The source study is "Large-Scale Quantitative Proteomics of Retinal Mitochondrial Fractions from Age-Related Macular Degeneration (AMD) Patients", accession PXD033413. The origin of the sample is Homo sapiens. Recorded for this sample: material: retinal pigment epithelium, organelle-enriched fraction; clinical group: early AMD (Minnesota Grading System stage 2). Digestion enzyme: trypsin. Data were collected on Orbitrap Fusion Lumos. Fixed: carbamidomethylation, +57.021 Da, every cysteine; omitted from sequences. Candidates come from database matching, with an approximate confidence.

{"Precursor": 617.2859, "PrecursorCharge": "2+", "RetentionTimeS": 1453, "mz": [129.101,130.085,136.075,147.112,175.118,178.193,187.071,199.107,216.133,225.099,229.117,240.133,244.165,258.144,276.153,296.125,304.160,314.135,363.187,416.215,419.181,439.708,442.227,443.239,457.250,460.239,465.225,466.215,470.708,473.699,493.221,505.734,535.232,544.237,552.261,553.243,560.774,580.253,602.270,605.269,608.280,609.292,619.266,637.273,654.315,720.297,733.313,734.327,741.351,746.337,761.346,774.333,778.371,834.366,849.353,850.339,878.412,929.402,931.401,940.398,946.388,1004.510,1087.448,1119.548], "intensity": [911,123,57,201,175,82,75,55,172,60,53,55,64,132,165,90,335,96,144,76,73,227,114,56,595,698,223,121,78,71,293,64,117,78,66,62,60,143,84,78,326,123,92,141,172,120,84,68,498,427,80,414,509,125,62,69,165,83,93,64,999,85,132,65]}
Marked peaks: y1 at 147.11, y2 at 276.15, y3 at 363.19, y4 at 460.24, y6 at 654.32, y7 at 741.35, y8 at 878.41, y8^2+ at 439.71, b4 at 493.22, b5 at 580.25, b6 at 637.27, b7 at 774.33, b10^2+ at 544.24, y1-18 at 129.10, y1-17 at 130.09, y2-18 at 258.14, y4-18 at 442.23, b6-18 at 619.27, b9-18 at 940.40, b9-18^2+ at 470.71, b10-18^2+ at 535.23, a4 at 465.23, a5 at 552.26, a7 at 746.34, prec-18^2+ at 608.28, int. PSE-18 at 296.13, int. PSE at 314.14
Proposed sequence: [Gln->pyro-Glu]-QLMHSGHPSEK [secure]
Mods: cyclisation to pyroglutamate on the N-terminus
Chemical formula: C52H80N16O17S
Precursor mass error: -2.9 ppm
Bond coverage: 8 of 10
Source protein: Spectrin beta chain, non-erythrocytic 1 (SPTBN1, Q01082)
Protein positions: 914-924
Taxon: Homo sapiens
Precursor neutral mass: 1232.557 Da